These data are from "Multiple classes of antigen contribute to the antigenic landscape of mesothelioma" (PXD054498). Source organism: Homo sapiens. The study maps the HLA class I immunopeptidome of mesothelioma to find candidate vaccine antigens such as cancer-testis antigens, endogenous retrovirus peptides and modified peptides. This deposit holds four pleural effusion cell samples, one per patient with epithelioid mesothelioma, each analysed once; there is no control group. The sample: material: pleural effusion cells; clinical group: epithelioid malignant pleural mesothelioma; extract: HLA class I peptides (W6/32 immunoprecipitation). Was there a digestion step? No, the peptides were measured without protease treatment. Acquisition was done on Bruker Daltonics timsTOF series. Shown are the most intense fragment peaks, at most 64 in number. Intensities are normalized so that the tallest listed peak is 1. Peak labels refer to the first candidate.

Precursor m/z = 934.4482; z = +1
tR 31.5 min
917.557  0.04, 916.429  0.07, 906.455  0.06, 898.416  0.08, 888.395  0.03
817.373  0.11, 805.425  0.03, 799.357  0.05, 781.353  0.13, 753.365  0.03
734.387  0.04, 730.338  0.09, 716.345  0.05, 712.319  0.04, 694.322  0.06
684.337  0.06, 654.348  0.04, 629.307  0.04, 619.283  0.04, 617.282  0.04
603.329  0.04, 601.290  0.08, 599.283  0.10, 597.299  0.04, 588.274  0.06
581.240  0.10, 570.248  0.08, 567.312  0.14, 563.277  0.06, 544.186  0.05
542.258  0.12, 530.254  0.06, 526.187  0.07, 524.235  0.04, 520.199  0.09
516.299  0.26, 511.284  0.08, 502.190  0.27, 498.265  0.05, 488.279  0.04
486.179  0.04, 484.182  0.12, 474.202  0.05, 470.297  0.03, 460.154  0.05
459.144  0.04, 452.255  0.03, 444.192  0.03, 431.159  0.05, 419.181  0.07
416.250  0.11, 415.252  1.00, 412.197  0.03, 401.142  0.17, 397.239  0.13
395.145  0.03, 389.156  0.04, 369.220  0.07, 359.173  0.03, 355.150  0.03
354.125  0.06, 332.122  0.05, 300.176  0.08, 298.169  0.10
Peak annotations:
298.17  int(PLS)
332.12  b3
397.24  y4-H2O
401.14  b4-H2O
415.25  y4
416.25  y4 M+1
502.19  b5-H2O
516.30  y5
520.20  b5
603.33  y6
712.32  b7-H2O
716.35  y7-H2O
730.34  b7
734.39  y7
799.36  b8-H2O
817.37  b8
916.43  p-H2O
Assignment: AEMSTPLSV
Reliability: confident, 99%
Modifications: none
Molecular formula: C39H67N9O15S
Precursor error: -7.3 ppm
Intensity explained: 49%
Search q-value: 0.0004
From protein: Receptor-interacting serine/threonine-protein kinase 1 (RIPK1, Q13546)
Protein positions: 106-114
Organism: Homo sapiens
Precursor neutral mass: 933.441 Da